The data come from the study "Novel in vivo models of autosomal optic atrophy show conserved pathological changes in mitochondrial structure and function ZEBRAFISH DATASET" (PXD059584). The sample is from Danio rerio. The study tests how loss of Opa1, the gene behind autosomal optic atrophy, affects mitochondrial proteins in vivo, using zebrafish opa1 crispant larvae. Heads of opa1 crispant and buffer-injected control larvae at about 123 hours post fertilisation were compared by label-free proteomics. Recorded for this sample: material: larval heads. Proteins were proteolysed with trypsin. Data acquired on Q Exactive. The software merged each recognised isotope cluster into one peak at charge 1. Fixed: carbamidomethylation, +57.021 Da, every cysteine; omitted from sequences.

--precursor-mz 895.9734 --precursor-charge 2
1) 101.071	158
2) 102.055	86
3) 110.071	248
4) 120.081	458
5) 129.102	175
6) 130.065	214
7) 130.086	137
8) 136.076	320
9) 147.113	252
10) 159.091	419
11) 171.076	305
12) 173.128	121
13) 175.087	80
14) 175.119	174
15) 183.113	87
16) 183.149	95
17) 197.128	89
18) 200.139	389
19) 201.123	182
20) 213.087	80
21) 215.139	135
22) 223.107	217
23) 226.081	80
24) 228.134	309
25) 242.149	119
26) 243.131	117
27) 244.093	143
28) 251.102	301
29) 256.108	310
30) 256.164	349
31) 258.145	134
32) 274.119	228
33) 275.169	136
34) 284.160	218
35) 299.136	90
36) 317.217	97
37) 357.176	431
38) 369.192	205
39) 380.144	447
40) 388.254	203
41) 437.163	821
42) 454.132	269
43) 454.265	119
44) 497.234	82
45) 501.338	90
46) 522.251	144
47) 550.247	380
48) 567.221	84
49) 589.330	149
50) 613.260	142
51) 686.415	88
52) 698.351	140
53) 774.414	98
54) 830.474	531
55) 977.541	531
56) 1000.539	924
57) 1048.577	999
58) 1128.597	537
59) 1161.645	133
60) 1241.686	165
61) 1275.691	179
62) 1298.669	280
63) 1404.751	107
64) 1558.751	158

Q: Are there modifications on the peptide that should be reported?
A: No, nothing to report.

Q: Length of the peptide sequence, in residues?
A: A total of 17 residues.

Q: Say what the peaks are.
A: 147.113 (y1); 275.169 (y2); 388.254 (y3); 501.338 (y4); 686.415 (y7); 830.474 (y9); 977.541 (y10); 1048.577 (y11); 1161.645 (y12); 1275.691 (y13); 1404.751 (y14); 274.119 (b2); 129.102 (y1-H2O); 130.086 (y1-NH3); 258.145 (y2-NH3); 256.108 (b2-H2O); 369.192 (b3-H2O); 613.260 (b5-NH3); 242.149 (int GAL); 357.176 (int IEN); 101.071 (Imm-Q); 102.055 (Imm-E); 120.081 (Imm-F); 159.091 (Imm-W)

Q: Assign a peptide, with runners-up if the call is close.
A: WSIENIAFGSGGALLQK (prob. 99%)

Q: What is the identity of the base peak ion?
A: The peak at m/z 1048.577 belongs to y11, i.e. the last 11 residues (AFGSGGALLQK), charge 1+.

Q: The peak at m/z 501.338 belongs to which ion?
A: m/z 501.338 is due to y4, that is, the last 4 residues (LLQK), charge 1+.

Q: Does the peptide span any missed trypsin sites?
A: It has none.